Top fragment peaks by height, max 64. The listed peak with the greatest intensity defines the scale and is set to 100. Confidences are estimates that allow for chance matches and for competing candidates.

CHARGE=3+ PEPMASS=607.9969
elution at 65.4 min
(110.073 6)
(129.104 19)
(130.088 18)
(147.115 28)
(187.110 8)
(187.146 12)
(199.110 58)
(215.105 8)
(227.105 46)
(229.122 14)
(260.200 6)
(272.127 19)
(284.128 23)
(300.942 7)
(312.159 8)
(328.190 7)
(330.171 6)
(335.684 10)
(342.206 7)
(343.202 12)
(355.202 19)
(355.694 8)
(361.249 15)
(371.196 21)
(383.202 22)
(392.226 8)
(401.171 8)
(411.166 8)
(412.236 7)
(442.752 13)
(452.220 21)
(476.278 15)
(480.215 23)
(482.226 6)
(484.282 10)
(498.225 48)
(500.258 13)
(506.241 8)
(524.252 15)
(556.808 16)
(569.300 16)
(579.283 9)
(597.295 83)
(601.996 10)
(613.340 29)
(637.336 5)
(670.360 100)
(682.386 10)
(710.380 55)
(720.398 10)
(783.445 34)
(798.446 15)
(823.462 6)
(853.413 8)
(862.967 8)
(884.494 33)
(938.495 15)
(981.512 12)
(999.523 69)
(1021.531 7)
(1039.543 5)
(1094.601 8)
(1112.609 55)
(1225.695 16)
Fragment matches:
110.073  imm(H)
129.104  y1-H2O
130.088  y1-NH3
147.115  y1
187.110  int. VD-CO
199.110  a2
215.105  int. VD
227.105  b2
229.122  int. LD
260.200  y2
272.127  int. GVD
284.128  b3
312.159  int. LDT-H2O
328.190  int. DVI
330.171  int. LDT
335.684  y6^2
342.206  int. ILD
361.249  y3
371.196  int. GVDV
392.226  y7^2
401.171  int. EGVD
411.166  int. GHDT
442.752  y8^2
476.278  y4
480.215  b5-H2O
498.225  b5
556.808  y10^2
569.300  a6
579.283  b6-H2O
597.295  b6
601.996  parent-H2O^3
613.340  y5
670.360  y6
682.386  a7
710.380  b7
720.398  y13^2
783.445  y7
798.446  y15^2
823.462  b8
862.967  y16^2
884.494  y8
938.495  b9
981.512  y9-H2O
999.523  y9
1021.531  b10-H2O
1039.543  b10
1094.601  y10-H2O
1112.609  y10
1225.695  y11
Best match: PEGVDVILDTIGHDTLK
Confidence: very high, 99%
Modifications: none | Mass error: +9.3 ppm | Matched intensity: 86% | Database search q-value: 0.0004 | Neutral mass: 1820.969 Da

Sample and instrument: Conditions of this sample: material: bacterial cells; medium: meat simulation medium; time: exponential growth phase. Digestion protease: trypsin. The fragmentation method was HCD, and the measurements were made on Q Exactive HF-X.